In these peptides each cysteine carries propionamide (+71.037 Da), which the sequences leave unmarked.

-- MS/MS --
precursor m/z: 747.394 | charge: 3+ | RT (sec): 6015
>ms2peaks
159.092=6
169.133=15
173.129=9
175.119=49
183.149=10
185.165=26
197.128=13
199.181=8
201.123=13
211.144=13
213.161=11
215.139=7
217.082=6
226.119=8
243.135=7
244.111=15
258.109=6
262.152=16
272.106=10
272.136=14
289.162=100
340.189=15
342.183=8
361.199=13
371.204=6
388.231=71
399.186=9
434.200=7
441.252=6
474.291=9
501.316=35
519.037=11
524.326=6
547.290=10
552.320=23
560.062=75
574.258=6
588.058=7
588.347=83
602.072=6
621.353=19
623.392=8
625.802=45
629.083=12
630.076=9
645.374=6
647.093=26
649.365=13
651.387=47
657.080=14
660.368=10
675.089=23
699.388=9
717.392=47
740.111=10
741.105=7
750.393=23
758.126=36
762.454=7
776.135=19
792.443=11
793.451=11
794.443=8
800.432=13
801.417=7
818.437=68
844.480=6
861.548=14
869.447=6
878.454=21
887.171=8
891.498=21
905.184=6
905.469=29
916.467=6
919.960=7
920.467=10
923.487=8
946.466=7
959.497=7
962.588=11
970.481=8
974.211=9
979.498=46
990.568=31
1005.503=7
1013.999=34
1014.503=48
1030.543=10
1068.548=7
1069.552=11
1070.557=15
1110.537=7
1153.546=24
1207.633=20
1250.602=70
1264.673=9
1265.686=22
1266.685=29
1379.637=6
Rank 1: VPPFPLPLEPCTQEFLWR (99%)
Molecular formula: C108H158N24O26S; Calculated monoisotopic mass: 2239.1500 Da; Intensity explained: 31%; Cleavages seen: 12 of 17; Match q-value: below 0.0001; From protein: General transcription factor 3C polypeptide 1 (GTF3C1, Q12789); Location: 32-49; Order not shown by the fragments: V1-P2, P3-F4, P5-L6, P7-L8, F15-L16
Assigned peaks:
| m/z | ion |
|---|---|
| 159.092 | W immonium |
| 169.133 | a2 |
| 175.119 | y1 |
| 197.128 | b2 |
| 340.189 | internal PLE |
| 342.183 | internal PPF |
| 361.199 | y2 |
| 441.252 | b4 |
| 552.320 | internal PPFPL |
| 621.353 | y4 |
| 623.392 | a6 |
| 625.802 | y9++ |
| 651.387 | b6 |
| 750.393 | y5 |
| 878.454 | y6 |
| 979.498 | y7 |
| 990.568 | b9 |
| 1013.999 | y16-NH3++ |
| 1014.503 | y16-NH3++ isotope |
| 1153.546 | y8 |
| 1250.602 | y9 |
| 1379.637 | y10 |

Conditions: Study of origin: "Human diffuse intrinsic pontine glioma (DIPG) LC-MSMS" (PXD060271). The sample was sourced from Homo sapiens. Protease: trypsin. These are HCD spectra acquired on Q Exactive HF.